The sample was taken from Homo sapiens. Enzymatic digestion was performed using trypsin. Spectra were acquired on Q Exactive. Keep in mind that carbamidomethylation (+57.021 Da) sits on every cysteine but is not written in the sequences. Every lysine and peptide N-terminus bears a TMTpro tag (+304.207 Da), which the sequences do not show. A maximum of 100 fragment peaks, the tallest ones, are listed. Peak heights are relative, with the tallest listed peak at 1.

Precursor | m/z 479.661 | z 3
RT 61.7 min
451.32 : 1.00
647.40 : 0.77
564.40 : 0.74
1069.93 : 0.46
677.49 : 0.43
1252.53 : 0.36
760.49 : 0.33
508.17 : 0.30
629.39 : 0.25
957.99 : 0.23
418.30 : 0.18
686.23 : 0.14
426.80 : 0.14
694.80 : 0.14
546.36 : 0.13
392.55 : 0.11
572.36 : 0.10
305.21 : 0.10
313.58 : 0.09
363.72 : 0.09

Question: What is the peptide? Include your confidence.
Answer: {"IQTIILK": "confident, 99%"}

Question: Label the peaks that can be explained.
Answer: {"cleaved tag": 305.21, "b1+": 418.30, "y1+": 451.32, "b2+": 546.36, "y2+": 564.40, "b3-H2O+": 629.39, "b3+": 647.40, "y3+": 677.49, "b4+": 760.49}

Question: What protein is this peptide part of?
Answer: Tumor necrosis factor receptor superfamily member 6 (FAS, P25445), residues 310 to 316.

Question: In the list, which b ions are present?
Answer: b1, b2, b3 and b4.

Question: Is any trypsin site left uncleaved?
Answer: There are none.